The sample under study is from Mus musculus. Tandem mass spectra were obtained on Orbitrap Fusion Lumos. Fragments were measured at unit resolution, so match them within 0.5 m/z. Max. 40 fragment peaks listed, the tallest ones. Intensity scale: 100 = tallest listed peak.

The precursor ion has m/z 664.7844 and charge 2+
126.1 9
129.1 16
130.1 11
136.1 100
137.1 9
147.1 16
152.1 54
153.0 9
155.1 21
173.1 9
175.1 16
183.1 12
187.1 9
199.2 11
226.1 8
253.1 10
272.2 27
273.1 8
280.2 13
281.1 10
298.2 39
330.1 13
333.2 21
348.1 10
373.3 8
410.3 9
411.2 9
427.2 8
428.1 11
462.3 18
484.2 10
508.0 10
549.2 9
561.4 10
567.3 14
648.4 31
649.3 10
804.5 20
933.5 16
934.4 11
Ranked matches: {"S(ph)LDEGVSVEGEK": 0.99}
Modifications: phosphorylation on S1 | Chemical formula: C51H86N13O26P | Monoisotopic mass: 1327.5545 Da | Intensity explained: 39% | Bond coverage: 8 of 11 | Protein: Voltage-dependent R-type calcium channel subunit alpha-1E (Cacna1e, Q61290) | Location: 948-959 | Neutral mass: 1327.554 Da | Order not fixed by the main ion series: S1-L2, G5-V6, G10-E11
What each peak is: 147.1 (y1+), 333.2 (y3+), 462.3 (y4+), 561.4 (y5+), 648.4 (y6+), 804.5 (y8+), 933.5 (y9+), 281.1 (b2+), 129.1 (y1-H2O+), 183.1 (b2-H3PO4+), 298.2 (b3-H3PO4+), 427.2 (b4-H3PO4+), 484.2 (b5-H3PO4+), 253.1 (a2+), 649.3 (y6+ 13C), 934.4 (y9+ 13C)